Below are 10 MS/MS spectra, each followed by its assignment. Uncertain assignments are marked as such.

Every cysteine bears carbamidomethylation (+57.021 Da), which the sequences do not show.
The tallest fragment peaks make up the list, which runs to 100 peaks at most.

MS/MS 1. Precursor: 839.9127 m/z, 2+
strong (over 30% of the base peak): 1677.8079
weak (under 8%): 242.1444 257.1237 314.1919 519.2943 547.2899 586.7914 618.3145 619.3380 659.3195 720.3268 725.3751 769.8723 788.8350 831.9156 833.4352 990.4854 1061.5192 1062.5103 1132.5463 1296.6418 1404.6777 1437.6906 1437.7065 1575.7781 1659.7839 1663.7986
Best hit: LQAAYAGDK(lac)ADDIQK (confidence 0.35)
Identified fragments: 1132.5463 [y10+]; 1437.6906 [y13+]; 547.2899 [b5+]; 618.3145 [b6+]; 990.4854 [b9+]; 1061.5192 [b10+]; 1404.6777 [b13+]; 519.2943 [a5+]

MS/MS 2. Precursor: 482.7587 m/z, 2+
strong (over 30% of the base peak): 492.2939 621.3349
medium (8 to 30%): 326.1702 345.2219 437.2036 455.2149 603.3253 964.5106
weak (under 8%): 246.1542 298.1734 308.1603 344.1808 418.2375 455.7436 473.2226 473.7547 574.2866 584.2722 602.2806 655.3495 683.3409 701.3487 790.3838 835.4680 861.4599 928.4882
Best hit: EK(hib)EFVAR (confidence 0.90)
From protein: Syntaxin-7 (Stx7, O70439)
Identified fragments: 246.1542 [y2+]; 345.2219 [y3+]; 492.2939 [y4+]; 621.3349 [y5+]; 835.4680 [y6+]; 418.2375 [y6++]; 344.1808 [b2+]; 473.2226 [b3+]; 790.3838 [b6+]; 603.3253 [y5-H2O+]; 326.1702 [b2-H2O+]; 455.2149 [b3-H2O+]; 602.2806 [b4-H2O+]; 701.3487 [b5-H2O+]; 473.7547 [p-H2O++]; 964.5106 [p+]

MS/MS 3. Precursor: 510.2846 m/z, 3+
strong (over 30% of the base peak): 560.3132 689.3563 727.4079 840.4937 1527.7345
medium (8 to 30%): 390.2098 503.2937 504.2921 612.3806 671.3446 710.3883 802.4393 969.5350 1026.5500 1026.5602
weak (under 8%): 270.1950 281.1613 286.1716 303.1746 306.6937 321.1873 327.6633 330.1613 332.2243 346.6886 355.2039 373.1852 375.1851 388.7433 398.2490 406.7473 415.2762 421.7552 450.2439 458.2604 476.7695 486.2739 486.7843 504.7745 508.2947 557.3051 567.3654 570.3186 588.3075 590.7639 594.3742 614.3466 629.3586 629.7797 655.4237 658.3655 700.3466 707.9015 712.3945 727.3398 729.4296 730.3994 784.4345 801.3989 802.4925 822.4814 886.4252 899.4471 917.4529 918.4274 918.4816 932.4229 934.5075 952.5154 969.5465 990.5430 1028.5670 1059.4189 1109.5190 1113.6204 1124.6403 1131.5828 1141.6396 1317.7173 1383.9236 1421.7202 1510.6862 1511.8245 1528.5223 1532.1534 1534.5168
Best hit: RLQK(hib)DLEGLSQR (confidence 0.90)
From protein: Myosin-9 (Myh9, Q8VDD5)
Identified fragments: 303.1746 [y2+]; 390.2098 [y3+]; 503.2937 [y4+]; 560.3132 [y5+]; 689.3563 [y6+]; 802.4393 [y7+]; 917.4529 [y8+]; 1131.5828 [y9+]; 270.1950 [b2+]; 398.2490 [b3+]; 612.3806 [b4+]; 306.6937 [b4++]; 727.4079 [b5+]; 840.4937 [b6+]; 969.5350 [b7+]; 1026.5602 [b8+]; 570.3186 [b9++]; 373.1852 [y3-NH3+]; 486.2739 [y4-NH3+]; 671.3446 [y6-H2O+]; 784.4345 [y7-H2O+]; 899.4471 [y8-H2O+]; 557.3051 [y9-H2O++]; 594.3742 [b4-H2O+]; 710.3883 [b5-NH3+]; 355.2039 [b5-H2O++]; 822.4814 [b6-H2O+]; 952.5154 [b7-NH3+]; 504.7745 [b8-H2O++]

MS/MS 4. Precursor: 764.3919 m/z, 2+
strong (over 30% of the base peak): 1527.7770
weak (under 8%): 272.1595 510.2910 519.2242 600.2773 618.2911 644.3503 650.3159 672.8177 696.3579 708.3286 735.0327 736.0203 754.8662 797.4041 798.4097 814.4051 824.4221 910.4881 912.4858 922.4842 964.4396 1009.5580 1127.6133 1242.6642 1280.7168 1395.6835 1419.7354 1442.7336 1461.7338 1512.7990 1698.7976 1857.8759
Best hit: SCGK(hib)VLTGEYISK (confidence 0.90)
Identified fragments: 510.2910 [y4+]; 696.3579 [y6+]; 797.4041 [y7+]; 910.4881 [y8+]; 1009.5580 [y9+]; 1280.7168 [y11+]; 519.2242 [b4+]; 618.2911 [b5+]; 600.2773 [b5-H2O+]; 1527.7770 [p+]; 272.1595 [int LTG]

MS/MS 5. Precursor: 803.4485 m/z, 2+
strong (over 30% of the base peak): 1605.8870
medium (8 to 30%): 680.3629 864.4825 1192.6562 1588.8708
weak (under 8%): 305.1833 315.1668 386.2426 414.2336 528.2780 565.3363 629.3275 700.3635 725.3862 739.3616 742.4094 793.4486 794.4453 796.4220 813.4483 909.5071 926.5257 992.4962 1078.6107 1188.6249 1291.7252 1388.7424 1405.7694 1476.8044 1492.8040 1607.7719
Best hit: ISNVNK(hib)ALDFIASK (confidence 0.90)
From protein: Alpha-actinin-1 (Actn1, Q7TPR4)
Identified fragments: 305.1833 [y3+]; 565.3363 [y5+]; 680.3629 [y6+]; 793.4486 [y7+]; 864.4825 [y8+]; 1078.6107 [y9+]; 1192.6562 [y10+]; 1291.7252 [y11+]; 1405.7694 [y12+]; 1492.8040 [y13+]; 315.1668 [b3+]; 414.2336 [b4+]; 528.2780 [b5+]; 742.4094 [b6+]; 813.4483 [b7+]; 926.5257 [b8+]; 1188.6249 [b10+]; 1388.7424 [y12-NH3+]; 725.3862 [b6-NH3+]; 796.4220 [b7-NH3+]; 909.5071 [b8-NH3+]; 386.2426 [a4+]; 794.4453 [p-H2O++]; 1605.8870 [p+]

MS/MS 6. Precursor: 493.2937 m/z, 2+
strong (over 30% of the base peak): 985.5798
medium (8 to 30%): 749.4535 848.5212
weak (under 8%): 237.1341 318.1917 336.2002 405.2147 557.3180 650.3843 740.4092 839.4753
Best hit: HVVFGK(lac)VK (confidence 0.70)
Identified fragments: 650.3843 [y5+]; 749.4535 [y6+]; 848.5212 [y7+]; 237.1341 [b2+]; 336.2002 [b3+]; 740.4092 [b6+]; 839.4753 [b7+]; 318.1917 [b3-H2O+]; 985.5798 [p+]; 405.2147 [int FGK(lac)]

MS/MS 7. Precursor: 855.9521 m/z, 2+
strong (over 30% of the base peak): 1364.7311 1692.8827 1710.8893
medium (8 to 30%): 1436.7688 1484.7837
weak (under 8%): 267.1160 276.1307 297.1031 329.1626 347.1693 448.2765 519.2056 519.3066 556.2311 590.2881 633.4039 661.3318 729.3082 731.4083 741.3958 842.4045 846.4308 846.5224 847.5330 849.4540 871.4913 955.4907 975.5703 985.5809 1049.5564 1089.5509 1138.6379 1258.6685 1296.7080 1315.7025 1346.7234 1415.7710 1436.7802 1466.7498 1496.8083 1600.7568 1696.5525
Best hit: QFAPEYEK(hib)IASTLK (confidence 0.90)
From protein: Protein disulfide-isomerase A4 (Pdia4, P08003)
Identified fragments: 448.2765 [y4+]; 519.3066 [y5+]; 846.5224 [y7+]; 975.5703 [y8+]; 1138.6379 [y9+]; 1364.7311 [y11+]; 276.1307 [b2+]; 347.1693 [b3+]; 1346.7234 [y11-H2O+]; 329.1626 [b3-H2O+]; 556.2311 [b5-NH3+]; 1710.8893 [p+]; 519.2056 [int PEYE]

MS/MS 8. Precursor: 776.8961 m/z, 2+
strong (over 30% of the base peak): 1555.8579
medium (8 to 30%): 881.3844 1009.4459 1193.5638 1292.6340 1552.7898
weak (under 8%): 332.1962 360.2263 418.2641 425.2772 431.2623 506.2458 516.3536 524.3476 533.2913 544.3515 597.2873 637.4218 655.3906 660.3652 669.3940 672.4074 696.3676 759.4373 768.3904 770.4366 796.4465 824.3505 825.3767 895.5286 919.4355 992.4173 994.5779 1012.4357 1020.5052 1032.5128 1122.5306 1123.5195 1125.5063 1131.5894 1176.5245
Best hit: LFVALQGCMDK(hib)GK (confidence 0.85)
From protein: Very long-chain specific acyl-CoA dehydrogenase, mitochondrial (Acadvl, P50544)
Identified fragments: 418.2641 [y3+]; 533.2913 [y4+]; 824.3505 [y6+]; 881.3844 [y7+]; 1009.4459 [y8+]; 1122.5306 [y9+]; 1193.5638 [y10+]; 597.2873 [y10++]; 1292.6340 [y11+]; 360.2263 [b3+]; 431.2623 [b4+]; 544.3515 [b5+]; 672.4074 [b6+]; 1020.5052 [b9+]; 992.4173 [y8-NH3+]; 1176.5245 [y10-NH3+]; 655.3906 [b6-NH3+]; 516.3536 [a5+]; 768.3904 [p-NH3++]; 1552.7898 [p+]

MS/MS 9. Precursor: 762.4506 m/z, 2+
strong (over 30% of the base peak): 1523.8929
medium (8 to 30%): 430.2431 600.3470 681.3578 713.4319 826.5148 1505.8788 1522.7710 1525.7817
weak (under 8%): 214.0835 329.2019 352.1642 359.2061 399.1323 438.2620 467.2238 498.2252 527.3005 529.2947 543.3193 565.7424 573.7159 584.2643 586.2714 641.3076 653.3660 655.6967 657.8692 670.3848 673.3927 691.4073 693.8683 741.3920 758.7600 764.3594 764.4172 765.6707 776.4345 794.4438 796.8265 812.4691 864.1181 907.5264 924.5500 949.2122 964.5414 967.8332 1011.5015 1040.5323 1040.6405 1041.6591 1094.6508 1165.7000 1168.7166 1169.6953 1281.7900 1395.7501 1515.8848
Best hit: QNIQK(hib)ILGLAPSR (confidence 0.90)
From protein: Calcium load-activated calcium channel (Tmco1, Q921L3)
Identified fragments: 359.2061 [y3+]; 430.2431 [y4+]; 543.3193 [y5+]; 600.3470 [y6+]; 713.4319 [y7+]; 826.5148 [y8+]; 1040.6405 [y9+]; 1168.7166 [y10+]; 1281.7900 [y11+]; 924.5500 [b7+]; 1094.6508 [b9+]; 1165.7000 [b10+]; 467.2238 [b4-NH3+]; 681.3578 [b5-NH3+]; 794.4438 [b6-NH3+]; 907.5264 [b7-NH3+]; 964.5414 [b8-NH3+]; 1523.8929 [p+]

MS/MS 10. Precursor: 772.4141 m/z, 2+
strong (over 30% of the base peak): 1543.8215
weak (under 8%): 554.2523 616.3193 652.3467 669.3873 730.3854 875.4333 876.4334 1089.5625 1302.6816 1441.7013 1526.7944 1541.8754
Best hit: LQAAAK(hib)HIADTYR (confidence 0.40)
Identified fragments: 554.2523 [y4+]; 875.4333 [y7+]; 1089.5625 [y8+]; 616.3193 [y10++]; 1302.6816 [y11+]; 669.3873 [b6+]; 1543.8215 [p+]; 876.4334 [y7+ M+1]

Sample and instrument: The biological source of the sample is Mus musculus. Digestion was done with trypsin. Spectra were acquired on timsTOF Pro. Multiply charged fragments may be listed at their singly charged m/z, since the data were charge-deconvoluted.